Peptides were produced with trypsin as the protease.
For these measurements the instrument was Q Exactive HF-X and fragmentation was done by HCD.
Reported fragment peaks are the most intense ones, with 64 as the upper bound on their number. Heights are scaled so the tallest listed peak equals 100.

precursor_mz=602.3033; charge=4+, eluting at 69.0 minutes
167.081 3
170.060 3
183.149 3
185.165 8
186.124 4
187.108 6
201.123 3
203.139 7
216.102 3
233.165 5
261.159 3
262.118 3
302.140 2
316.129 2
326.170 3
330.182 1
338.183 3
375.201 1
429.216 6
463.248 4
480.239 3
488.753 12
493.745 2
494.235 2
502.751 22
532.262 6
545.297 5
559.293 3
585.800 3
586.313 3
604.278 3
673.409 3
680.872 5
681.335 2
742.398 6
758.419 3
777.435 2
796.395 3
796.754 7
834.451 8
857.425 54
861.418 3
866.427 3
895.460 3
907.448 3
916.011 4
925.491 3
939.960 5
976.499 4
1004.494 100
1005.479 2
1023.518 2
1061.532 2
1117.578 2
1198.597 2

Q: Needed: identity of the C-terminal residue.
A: Arginine, i.e. R.

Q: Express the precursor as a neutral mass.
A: 2405.184 Da, from (m/z − 1.00728) × 4.

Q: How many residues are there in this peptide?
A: It contains 18 residues.

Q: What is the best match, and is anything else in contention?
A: IVWEFEQLYHSLKEHEYR - 99%

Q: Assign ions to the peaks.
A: 338.183 y2; 604.278 y4; 861.418 y6; 1061.532 y8; 1198.597 y9; 681.335 y10++; 866.427 y13++; 939.960 y14++; 857.425 y13-H2O++; 185.165 a2; 201.123 internal-SL; 316.129 internal-WE

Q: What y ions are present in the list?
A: y2, y4, y6, y8, y9, y10, y13 and y14.